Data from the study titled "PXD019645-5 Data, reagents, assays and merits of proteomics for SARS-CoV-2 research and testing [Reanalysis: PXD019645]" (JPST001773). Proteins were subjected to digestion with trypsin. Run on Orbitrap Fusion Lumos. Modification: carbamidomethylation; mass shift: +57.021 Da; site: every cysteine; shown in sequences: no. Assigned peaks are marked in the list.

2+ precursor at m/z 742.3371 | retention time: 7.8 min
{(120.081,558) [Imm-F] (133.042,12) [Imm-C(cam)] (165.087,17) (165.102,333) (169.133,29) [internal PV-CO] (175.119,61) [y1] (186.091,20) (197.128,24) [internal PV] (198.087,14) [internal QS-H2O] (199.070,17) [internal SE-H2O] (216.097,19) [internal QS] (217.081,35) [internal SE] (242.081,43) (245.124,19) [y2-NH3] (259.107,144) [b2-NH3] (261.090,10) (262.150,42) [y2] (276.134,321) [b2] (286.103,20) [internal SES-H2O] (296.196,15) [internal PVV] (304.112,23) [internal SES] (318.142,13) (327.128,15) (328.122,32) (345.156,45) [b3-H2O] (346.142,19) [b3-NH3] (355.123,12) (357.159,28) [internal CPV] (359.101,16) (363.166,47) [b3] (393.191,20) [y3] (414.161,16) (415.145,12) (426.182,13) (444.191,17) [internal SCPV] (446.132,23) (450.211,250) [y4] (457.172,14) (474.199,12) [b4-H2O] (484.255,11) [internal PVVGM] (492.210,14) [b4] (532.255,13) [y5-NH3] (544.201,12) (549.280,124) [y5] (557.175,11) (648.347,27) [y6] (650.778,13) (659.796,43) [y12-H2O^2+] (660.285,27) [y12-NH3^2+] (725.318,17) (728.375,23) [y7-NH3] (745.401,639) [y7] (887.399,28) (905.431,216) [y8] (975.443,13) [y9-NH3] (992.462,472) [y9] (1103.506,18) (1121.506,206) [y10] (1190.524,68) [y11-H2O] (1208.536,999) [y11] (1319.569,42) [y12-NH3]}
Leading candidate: FQSESCPVVGMSR (prob. 99%)
PTMs: only the fixed ones | Molecular formula: C61H98N18O21S2 | Calculated mass: 1482.6595 Da | Mass error: +0.1 ppm | Intensity explained: 87% | Backbone bonds with an ion: 11 of 12 | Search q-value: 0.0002